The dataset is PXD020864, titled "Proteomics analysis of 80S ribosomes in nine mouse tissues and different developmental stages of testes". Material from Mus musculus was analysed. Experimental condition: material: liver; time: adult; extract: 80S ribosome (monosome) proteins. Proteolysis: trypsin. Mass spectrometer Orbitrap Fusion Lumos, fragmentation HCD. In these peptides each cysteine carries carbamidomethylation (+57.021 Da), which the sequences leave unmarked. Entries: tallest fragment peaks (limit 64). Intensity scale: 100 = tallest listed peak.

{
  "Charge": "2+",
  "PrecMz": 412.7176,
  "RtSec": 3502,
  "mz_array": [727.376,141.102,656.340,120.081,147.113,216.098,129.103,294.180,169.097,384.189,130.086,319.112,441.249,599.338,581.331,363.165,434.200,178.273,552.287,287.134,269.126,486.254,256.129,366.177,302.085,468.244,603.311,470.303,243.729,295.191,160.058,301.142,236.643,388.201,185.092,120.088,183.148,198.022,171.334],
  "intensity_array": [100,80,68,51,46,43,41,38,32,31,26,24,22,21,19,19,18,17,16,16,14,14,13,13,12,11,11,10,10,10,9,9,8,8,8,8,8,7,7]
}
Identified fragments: 147.113 y1 +K | 294.180 y2 +F | 441.249 y3 +F | 656.340 y5 +SQ | 727.376 y6 +A | 169.097 b2 +PA | 256.129 b3 +S | 384.189 b4 +Q | 129.103 y1-H2O | 130.086 y1-NH3 | 366.177 b4-H2O | 141.102 a2 | 216.098 internal SQ | 269.126 internal ASQ-H2O | 287.134 internal ASQ | 363.165 internal SQF | 434.200 internal ASQF | 120.081 imm F
Candidate: PASQFFK
P(correct): 99%
Alternatives: none
Modified residues: none
Chemical formula: C40H57N9O10
Matched intensity: 73%
Bonds covered: 6 of 6
From protein: Cytosolic 10-formyltetrahydrofolate dehydrogenase (Aldh1l1, Q8R0Y6)
Protein positions: 301-307
Protein's organism: Mus musculus
Peptide ends: one end was not made by the enzyme
Residues whose order the peaks leave open: none